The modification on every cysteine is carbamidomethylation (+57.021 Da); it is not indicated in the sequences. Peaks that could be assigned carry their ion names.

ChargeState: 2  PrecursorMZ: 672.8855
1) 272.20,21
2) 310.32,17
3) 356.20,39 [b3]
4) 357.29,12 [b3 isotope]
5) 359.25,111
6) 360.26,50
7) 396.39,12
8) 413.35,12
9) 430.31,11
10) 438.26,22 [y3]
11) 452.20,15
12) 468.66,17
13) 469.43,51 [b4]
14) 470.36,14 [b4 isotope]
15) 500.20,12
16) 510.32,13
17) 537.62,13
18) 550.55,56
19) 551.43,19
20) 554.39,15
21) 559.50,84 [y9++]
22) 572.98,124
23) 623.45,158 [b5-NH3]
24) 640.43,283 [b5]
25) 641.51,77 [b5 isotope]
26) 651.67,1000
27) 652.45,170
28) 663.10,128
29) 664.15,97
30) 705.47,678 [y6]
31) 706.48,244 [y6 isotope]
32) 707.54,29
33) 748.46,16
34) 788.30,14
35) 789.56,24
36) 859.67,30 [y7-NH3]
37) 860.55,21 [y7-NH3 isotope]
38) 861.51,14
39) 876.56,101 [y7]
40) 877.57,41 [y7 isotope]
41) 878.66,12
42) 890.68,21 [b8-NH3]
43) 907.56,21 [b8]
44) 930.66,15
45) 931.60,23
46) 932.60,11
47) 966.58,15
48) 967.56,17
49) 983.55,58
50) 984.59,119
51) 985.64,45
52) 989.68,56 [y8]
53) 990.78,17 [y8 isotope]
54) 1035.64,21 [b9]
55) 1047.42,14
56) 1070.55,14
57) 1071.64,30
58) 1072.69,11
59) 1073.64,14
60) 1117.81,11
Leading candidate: LNQLK(+43.01)PGLQYK
Assignment confidence: 90%
Monoisotopic mass: 1343.7561 Da
Precursor error: +0.2 ppm
Intensity explained: 45%
Precursor neutral mass: 1343.756 Da
Residues whose order the peaks leave open: L1-N2, P6-L8, Y10-K11

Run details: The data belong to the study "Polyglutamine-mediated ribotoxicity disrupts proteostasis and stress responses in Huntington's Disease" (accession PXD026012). Species listed for the study: Homo sapiens and Mus musculus. Recorded for this sample: method: CID, ion trap MS/MS peak list (MaxQuant). Digest: trypsin. Fragment m/z values are accurate only to about 0.5.